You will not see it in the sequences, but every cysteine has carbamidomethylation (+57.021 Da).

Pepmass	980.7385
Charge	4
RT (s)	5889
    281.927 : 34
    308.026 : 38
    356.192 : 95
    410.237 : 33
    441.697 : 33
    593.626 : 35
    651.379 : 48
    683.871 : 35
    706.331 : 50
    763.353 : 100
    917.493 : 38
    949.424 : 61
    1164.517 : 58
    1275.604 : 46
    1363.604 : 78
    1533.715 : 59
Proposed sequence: AGQVVTIWAAGAGATHSPPTDLVWK[+42.0106]AQNTWGCGNSLR, 0.60
Neutral mass: 3918.925 Da
Peak annotations: 706.331 = y6; 763.353 = y7 +G; 949.424 = y8 +W; 1164.517 = y10 +NT; 1363.604 = y12 +AQ; 1533.715 = y13 +K[+42.0106]; 356.192 = b4; 651.379 = b7-H2O

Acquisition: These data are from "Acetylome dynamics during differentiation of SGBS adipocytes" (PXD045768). Material from Homo sapiens was analysed. Sample conditions: strain: SGBS; material: differentiating adipocytes (cells); treatment: adipogenic differentiation; extract: acetyl-lysine immunoaffinity enriched peptides. Protease for the digest: trypsin. MS instrument: Q Exactive HF.